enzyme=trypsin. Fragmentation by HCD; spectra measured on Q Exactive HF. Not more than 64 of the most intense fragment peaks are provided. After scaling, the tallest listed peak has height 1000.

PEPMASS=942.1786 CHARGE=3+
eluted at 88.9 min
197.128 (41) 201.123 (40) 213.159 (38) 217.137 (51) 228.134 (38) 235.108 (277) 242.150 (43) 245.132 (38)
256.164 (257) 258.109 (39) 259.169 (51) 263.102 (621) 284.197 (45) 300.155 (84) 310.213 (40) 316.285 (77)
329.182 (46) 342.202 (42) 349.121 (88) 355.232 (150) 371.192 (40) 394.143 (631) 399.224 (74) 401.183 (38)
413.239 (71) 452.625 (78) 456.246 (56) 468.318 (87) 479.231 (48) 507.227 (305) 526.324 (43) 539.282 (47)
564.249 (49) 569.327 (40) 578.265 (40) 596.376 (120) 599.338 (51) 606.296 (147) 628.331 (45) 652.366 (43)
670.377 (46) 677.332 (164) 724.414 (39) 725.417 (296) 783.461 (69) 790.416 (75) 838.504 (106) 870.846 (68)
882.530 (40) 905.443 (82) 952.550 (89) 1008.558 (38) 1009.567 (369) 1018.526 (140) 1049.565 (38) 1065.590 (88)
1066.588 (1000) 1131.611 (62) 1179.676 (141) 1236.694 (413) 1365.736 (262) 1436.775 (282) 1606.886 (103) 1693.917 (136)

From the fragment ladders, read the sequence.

Taking the precursor at m/z 942.1786 with its charge of 3+, we get a neutral mass of 2823.514 Da.

Here is the y series, read from the C-terminus and starting from water plus a proton (19.018):
y(n) 256.164: +237.146 = an unassigned stretch
y(n) 355.232: +99.068 = V
y(n) 468.318: +113.086 = L/I
y(n) 596.376: +128.058 = Q
y(n) 725.417: +129.041 = E
y(n) 838.504: +113.087 = L/I
y(n) 952.550: +114.046 = N
y(n) 1009.567: +57.017 = G
y(n) 1066.588: +57.021 = G
y(n) 1179.676: +113.088 = L/I
y(n) 1236.694: +57.018 = G
y(n) 1365.736: +129.042 = E
y(n) 1436.775: +71.039 = A
y(n) 1606.886: +170.111 = possibly A + V, or G + L/I (order not shown)
y(n) 1693.917: +87.031 = S
Final y -> MH+: 1130.60 = an unassigned stretch

b ladder, starting at 1.007 for a proton, read from the N-terminus:
b2 263.102: +262.095 = possibly D + F, or M + M (order not shown)
b3 394.143: +131.041 = M
b4 507.227: +113.084 = L/I
b5 606.296: +99.069 = V
b6 677.332: +71.036 = A
b7 790.416: +113.084 = L/I
b8 905.443: +115.027 = D
b9 1018.526: +113.083 = L/I
b10 1131.611: +113.085 = L/I

Together the steps give [262.095 Da]MLVALDLLS[170.111 Da]AEGLGGNLEQLV[237.146 Da], with each open stretch written as its mass. L is written for L/I.

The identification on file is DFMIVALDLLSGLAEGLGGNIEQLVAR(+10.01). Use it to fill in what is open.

262.095 Da is DF, whose residues add up to 262.095.
170.111 Da is GL, whose residues add up to 170.106.
237.146 Da is AR(+10.01), whose residues add up to 237.146.
Whole peptide: calculated 2823.508 Da, measured 2823.514.

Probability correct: 99%
Ion assignments: int LS = 201.123, int IV = 213.159, int MI-CO = 217.137, int NI = 228.134, a2 = 235.108, int QL = 242.150, int MI = 245.132, y2 = 256.164, int EQ = 258.109, b2 = 263.102, int IVA = 284.197, int ALD = 300.155, int SGLA = 329.182, int LDL = 342.202, y3 = 355.232, int IEQ = 371.192, b3 = 394.143, int VALD = 399.224, int ALDL = 413.239, y4 = 468.318, a4 = 479.231, b4 = 507.227, y5 = 596.376, b5 = 606.296, b6 = 677.332, y6 = 725.417, b7 = 790.416, y7 = 838.504, b8 = 905.443, y8 = 952.550, y9 = 1009.567, b9 = 1018.526, y10-NH3 = 1049.565, y21-H2O^2 = 1065.590, y10 = 1066.588, b10 = 1131.611, y11 = 1179.676, y12 = 1236.694, y13 = 1365.736, y14 = 1436.775, y16 = 1606.886, y17 = 1693.917